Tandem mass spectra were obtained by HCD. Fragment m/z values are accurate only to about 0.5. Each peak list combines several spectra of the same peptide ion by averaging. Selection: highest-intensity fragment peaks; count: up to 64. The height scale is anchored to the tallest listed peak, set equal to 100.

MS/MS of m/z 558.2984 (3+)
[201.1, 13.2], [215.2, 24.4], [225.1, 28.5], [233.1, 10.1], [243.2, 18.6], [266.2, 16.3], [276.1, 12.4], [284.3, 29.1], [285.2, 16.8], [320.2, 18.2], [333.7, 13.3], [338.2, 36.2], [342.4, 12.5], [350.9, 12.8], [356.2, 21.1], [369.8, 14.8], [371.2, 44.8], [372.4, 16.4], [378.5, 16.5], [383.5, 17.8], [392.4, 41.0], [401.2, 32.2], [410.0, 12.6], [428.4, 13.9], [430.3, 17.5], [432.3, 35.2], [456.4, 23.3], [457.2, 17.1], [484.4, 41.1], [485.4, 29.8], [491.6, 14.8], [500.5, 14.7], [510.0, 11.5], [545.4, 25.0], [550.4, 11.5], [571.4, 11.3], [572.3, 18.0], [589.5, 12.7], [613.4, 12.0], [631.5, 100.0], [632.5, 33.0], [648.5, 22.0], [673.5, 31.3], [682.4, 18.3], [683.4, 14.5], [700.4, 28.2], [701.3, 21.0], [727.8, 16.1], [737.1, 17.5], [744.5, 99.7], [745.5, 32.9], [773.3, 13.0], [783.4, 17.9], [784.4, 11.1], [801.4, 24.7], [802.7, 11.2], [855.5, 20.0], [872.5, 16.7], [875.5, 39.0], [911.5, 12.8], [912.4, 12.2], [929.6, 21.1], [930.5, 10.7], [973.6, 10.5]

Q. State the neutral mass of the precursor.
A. 1671.873 Da, calculated as (m/z − 1.00728) × 3.

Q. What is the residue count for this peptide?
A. The peptide has 14 residues.

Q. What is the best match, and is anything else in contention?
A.
* SLHFSQTQLFLSHK - 0.99

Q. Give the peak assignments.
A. 201.1 is b2, 284.3 is y2, 320.2 is b3-H2O, 338.2 is b3, 350.9 is b6++, 371.2 is y3, 372.4 is y3 13C, 392.4 is b7-H2O++, 401.2 is b7++, 484.4 is y4, 572.3 is b5, 631.5 is y5, 632.5 is y5 13C, 682.4 is b6-H2O, 700.4 is b6, 737.1 is y12++, 744.5 is y6, 745.5 is y6 13C, 783.4 is b7-H2O, 784.4 is b7-H2O 13C, 801.4 is b7, 872.5 is y7, 911.5 is b8-H2O, 973.6 is y8

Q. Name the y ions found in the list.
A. y2, y3, y4, y5, y6, y7, y8 and y12.

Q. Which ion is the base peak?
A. The signal at m/z 631.5 corresponds to y5, namely the last 5 residues (FLSHK), charge 1+.

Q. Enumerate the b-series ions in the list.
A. b2, b3, b5, b6 and b7.

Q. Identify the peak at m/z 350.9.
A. At m/z 350.9: b6++, corresponding to the first 6 residues (SLHFSQ), charge 2+.